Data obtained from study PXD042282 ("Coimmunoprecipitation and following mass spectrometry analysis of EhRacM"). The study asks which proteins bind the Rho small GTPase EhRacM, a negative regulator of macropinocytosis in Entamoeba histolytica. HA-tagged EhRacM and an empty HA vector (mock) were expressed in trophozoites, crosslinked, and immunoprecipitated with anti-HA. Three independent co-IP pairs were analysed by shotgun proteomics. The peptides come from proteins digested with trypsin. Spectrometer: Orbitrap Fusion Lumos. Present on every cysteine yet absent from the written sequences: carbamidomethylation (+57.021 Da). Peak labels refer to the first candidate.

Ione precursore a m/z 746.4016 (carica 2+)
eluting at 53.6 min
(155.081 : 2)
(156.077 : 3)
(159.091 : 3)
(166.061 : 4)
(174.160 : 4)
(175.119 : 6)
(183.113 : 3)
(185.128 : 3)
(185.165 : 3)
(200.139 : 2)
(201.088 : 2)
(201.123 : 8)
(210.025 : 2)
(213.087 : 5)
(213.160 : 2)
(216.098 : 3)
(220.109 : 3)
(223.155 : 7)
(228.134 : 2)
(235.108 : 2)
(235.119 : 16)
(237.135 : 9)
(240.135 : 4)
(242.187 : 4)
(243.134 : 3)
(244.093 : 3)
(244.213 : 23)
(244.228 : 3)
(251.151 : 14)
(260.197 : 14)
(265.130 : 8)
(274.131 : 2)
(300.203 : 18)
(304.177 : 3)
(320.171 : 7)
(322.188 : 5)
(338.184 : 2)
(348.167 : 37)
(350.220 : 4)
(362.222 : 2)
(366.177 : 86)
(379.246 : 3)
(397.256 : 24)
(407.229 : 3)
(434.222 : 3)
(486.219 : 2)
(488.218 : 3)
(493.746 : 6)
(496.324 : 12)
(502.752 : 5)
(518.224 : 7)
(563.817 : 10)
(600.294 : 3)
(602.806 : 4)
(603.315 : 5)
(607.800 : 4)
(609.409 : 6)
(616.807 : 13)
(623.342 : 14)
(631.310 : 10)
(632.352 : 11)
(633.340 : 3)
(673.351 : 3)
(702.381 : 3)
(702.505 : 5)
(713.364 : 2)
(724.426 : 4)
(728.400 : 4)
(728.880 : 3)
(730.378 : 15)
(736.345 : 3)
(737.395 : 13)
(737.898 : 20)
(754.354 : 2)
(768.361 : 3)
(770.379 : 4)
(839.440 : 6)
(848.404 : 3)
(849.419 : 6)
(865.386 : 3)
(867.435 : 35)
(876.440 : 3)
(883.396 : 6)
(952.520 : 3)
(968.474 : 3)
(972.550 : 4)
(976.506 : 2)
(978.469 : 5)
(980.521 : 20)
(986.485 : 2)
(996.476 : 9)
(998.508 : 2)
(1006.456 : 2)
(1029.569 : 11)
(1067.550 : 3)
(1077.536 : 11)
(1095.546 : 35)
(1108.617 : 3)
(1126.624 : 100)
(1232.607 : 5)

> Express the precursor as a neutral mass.
With 1.00728 as the proton mass, (m/z − 1.00728) × 2 = 1490.789 Da.

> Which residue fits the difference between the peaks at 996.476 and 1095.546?
It works out to 99.070, which fits valine (V) (residue mass 99.068).

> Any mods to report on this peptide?
No.

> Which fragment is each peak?
260.197 y(2) +IK | 397.256 y(3) +H | 496.324 y(4) +V | 609.409 y(5) +I | 972.550 y(8) +SFE | 1029.569 y(9) +G | 1126.624 y(10) +P | 563.817 y(10)++ | 632.352 y(11)++ +H | 366.177 b(3) +EVH | 754.354 b(7) | 883.396 b(8) +E | 996.476 b(9) +I | 1095.546 b(10) +V | 1232.607 b(11) +H | 616.807 b(11)++ | 673.351 b(12)++ +I | 242.187 y(2)-H2O | 379.246 y(3)-H2O | 1108.617 y(10)-H2O | 623.342 y(11)-H2O++ | 348.167 b(3)-H2O | 736.345 b(7)-H2O | 865.386 b(8)-H2O | 978.469 b(9)-H2O | 1077.536 b(10)-H2O | 607.800 b(11)-H2O++ | 201.123 a(2) | 338.184 a(3) | 1067.550 a(10) | 737.395 prec-H2O++ | 155.081 int. PG | 185.165 int. IV-CO | 213.160 int. IV | 223.155 int. HI-CO | 235.108 int. SF | 235.119 int. HP | 237.135 int. VH | 243.134 int. EI | 251.151 int. HI | 350.220 int. IVH | 518.224 int. PGSFE | 631.310 int. PGSFEI | 737.898 prec-H2O++ iso1

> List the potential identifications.
EVHPGSFEIVHIK (secure)